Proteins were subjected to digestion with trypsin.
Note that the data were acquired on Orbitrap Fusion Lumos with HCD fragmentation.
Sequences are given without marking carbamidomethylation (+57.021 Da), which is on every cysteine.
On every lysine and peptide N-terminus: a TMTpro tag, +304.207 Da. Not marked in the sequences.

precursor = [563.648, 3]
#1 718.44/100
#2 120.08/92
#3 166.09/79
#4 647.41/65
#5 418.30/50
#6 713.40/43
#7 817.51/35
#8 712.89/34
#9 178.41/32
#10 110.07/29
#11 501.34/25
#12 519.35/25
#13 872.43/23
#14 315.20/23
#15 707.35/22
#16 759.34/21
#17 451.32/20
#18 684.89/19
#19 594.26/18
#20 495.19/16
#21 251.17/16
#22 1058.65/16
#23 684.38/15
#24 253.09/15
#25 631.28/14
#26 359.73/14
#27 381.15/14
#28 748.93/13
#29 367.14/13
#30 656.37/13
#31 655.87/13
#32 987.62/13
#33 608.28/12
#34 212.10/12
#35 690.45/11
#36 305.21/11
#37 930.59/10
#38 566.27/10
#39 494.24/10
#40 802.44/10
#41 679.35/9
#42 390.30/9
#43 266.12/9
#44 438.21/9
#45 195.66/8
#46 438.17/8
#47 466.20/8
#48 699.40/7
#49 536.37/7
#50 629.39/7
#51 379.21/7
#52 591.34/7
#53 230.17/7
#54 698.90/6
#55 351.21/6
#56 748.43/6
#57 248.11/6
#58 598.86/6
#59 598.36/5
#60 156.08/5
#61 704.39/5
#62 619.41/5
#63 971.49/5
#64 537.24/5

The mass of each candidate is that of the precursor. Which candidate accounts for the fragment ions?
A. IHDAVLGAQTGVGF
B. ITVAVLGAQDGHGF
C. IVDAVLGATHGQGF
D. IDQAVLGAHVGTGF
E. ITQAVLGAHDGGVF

Option E. Count of matched b and y ions: 5 for A, 3 for B, 2 for C, 2 for D and 17 for E.

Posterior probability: 99%
Assignments: 110.07 -> Imm-H; 120.08 -> Imm-F; 166.09 -> y1; 253.09 -> int. HD; 266.12 -> int. GAH; 305.21 -> cleaved tag; 367.14 -> int. HDGG; 379.21 -> int. LGAH; 381.15 -> int. GAHD; 390.30 -> a1; 418.30 -> b1; 501.34 -> b2-H2O; 519.35 -> b2; 598.36 -> b9^2; 598.86 -> b9^2 iso1; 619.41 -> a3; 629.39 -> b3-H2O; 631.28 -> y6; 647.41 -> b3; 655.87 -> b10^2; 656.37 -> b10^2 iso1; 684.38 -> b11^2; 684.89 -> b11^2 iso1; 690.45 -> a4; 704.39 -> b12-NH3^2; 712.89 -> b12^2; 713.40 -> b12^2 iso1; 718.44 -> b4; 759.34 -> y8; 817.51 -> b5; 872.43 -> y9; 930.59 -> b6; 971.49 -> y10; 987.62 -> b7; 1058.65 -> b8